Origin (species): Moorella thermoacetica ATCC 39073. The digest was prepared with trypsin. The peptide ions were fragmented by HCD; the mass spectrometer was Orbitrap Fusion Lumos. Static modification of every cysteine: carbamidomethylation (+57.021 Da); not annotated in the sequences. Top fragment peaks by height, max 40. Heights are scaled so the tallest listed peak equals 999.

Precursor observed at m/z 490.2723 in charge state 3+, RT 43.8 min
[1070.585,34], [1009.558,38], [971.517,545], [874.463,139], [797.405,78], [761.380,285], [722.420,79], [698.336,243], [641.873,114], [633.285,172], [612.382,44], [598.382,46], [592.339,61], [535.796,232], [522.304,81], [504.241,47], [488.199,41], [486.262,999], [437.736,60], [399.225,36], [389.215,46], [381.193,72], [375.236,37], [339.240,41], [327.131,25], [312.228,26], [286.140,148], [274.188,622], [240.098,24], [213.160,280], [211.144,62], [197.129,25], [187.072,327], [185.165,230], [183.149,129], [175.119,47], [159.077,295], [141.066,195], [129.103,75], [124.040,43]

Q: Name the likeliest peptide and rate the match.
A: GEVLVPLKEDDVR, high

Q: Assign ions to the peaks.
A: y1 (175.119) | y2 (274.188) | y3 (389.215) | y4 (504.241) | y5 (633.285) | y6 (761.380) | y6^2 (381.193) | y7 (874.463) | y7^2 (437.736) | y8 (971.517) | y8^2 (486.262) | y9 (1070.585) | y9^2 (535.796) | y10^2 (592.339) | y11^2 (641.873) | b2 (187.072) | b3 (286.140) | b4 (399.225) | a2 (159.077) | int(PL-28) (183.149) | int(VL-28) (185.165) | int(VP) (197.129) | int(PL) (211.144) | int(VL) (213.160) | int(VLV) (312.228) | int(PLK) (339.240) | int(KEDD) (488.199) | int(PLKEDD) (698.336)

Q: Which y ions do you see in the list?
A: y1, y2, y3, y4, y5, y6, y7, y8, y9, y10 and y11.

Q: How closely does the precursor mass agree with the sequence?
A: Compared with the calculated m/z (490.2717), the error amounts to +1.2 ppm.